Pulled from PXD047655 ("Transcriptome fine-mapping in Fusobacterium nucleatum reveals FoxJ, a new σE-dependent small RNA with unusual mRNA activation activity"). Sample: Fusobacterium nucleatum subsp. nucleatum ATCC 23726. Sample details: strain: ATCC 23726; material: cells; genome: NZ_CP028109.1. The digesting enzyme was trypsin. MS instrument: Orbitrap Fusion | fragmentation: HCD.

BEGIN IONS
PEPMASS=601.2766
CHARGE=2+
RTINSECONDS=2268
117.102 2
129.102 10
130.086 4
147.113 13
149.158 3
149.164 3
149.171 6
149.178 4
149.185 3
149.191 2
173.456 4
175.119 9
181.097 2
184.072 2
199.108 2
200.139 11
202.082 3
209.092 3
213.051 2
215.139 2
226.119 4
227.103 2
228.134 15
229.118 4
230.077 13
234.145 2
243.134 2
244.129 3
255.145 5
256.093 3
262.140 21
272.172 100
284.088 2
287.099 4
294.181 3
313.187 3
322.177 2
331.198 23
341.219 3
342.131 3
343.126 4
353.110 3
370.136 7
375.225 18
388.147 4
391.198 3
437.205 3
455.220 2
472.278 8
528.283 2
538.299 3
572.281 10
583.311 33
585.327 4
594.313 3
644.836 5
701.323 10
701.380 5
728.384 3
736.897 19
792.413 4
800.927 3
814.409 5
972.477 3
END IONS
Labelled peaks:
y2 272.172
b2 230.077
y6 572.281
y7 701.323
y1 175.119
b4-H2O 370.136
y2-NH3 255.145
y8 814.409
b3 287.099
b4 388.147
a2 202.082
y10 972.477
b2-NH3 213.051
Possible identities: {"NDGTLEGGADPR": "very strong, 99%"}
Modifications: none; Monoisotopic mass: 1200.5371 Da; Error: +1.3 ppm; Backbone bonds with an ion: 7 of 11; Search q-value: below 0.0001; Organism: Fusobacterium nucleatum; Measured neutral mass: 1200.539 Da; Order not fixed by the main ion series: N1-D2, G7-D10